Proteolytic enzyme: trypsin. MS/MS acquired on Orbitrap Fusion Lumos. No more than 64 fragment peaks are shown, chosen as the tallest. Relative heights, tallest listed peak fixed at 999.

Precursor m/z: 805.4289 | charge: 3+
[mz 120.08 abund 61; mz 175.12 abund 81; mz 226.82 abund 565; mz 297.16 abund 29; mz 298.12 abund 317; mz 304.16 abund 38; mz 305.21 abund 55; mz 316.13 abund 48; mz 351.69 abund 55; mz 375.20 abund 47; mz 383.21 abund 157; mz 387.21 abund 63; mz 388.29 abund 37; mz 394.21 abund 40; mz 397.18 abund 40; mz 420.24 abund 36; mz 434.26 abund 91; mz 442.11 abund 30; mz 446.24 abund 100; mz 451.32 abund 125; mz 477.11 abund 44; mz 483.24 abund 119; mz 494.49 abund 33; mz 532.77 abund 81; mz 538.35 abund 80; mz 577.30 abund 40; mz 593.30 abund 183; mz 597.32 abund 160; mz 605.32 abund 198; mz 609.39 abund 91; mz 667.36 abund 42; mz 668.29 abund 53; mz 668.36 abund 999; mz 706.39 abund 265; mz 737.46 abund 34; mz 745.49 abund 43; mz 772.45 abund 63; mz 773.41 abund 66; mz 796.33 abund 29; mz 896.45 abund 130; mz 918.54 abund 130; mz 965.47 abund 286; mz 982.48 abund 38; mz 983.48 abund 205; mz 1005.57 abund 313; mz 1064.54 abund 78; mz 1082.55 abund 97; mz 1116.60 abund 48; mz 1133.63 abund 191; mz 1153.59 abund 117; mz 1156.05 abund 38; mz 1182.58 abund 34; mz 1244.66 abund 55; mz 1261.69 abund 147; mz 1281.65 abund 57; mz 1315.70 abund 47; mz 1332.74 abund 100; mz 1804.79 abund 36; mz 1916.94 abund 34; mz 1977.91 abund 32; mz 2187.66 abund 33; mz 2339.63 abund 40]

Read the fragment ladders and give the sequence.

The uncharged mass of the precursor at m/z 805.4289 (3+) is 2413.265 Da.

y ions: C-terminus first, starting mass water plus a proton (19.018):
y1 175.12: +156.10 = R
y2 304.16: +129.04 = E
y3 375.20: +71.04 = A
y4 446.24: +71.04 = A
y5 593.30: +147.06 = F
y6 706.39: +113.09 = L/I
y8 918.54: +212.15 = a mass that would fit L/I + V
y9 1005.57: +87.03 = S
y10 1133.63: +128.06 = Q
y11 1261.69: +128.06 = Q
y12 1332.74: +71.05 = A
What remains between the final y ion and the whole peptide (MH+)? 1081.53 = residues not identified by this step

b ladder, read from the N-terminal end, beginning with a proton (1.007):
b1 434.26: +433.25 = perhaps E, after taking off the terminal +304.21
b2 597.32: +163.06 = Y
b3 668.36: +71.04 = A
b5 896.45: +228.09 = a mass that would fit M + P, or N + N
b6 983.48: +87.03 = S
b7 1082.55: +99.07 = V
b8 1153.59: +71.04 = A
b9 1281.65: +128.06 = Q

Result: [433.25 Da]YA[228.09 Da]SVAQQS[212.15 Da]LFAAER, incomplete where a mass is shown. Any L could be I.

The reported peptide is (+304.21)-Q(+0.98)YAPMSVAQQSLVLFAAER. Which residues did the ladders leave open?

433.25: (+304.21)-Q(+0.98), 433.250 by calculation
228.09: PM, 228.093 by calculation
212.15: LV, 212.152 by calculation
Peptide mass: 2413.264 Da (calculated).

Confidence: firm, 99%
Fragment ions: 668.36 [b3], 298.12 [int PMS-H2O], 1005.57 [y9], 965.47 [b6-H2O], 706.39 [y6], 983.48 [b6], 1133.63 [y10], 593.30 [y5], 597.32 [b2], 1261.69 [y11], 896.45 [b5], 918.54 [y8], 1153.59 [b8], 1332.74 [y12], 446.24 [y4], 1082.55 [b7], 434.26 [b1], 175.12 [y1], 1064.54 [b7-H2O], 120.08 [immonium F], 1281.65 [b9], 1244.66 [y11-NH3], 305.21 [intact tag], 316.13 [int PMS], 1116.60 [y10-NH3], 375.20 [y3], 1315.70 [y12-NH3], 304.16 [y2], 297.16 [y5++]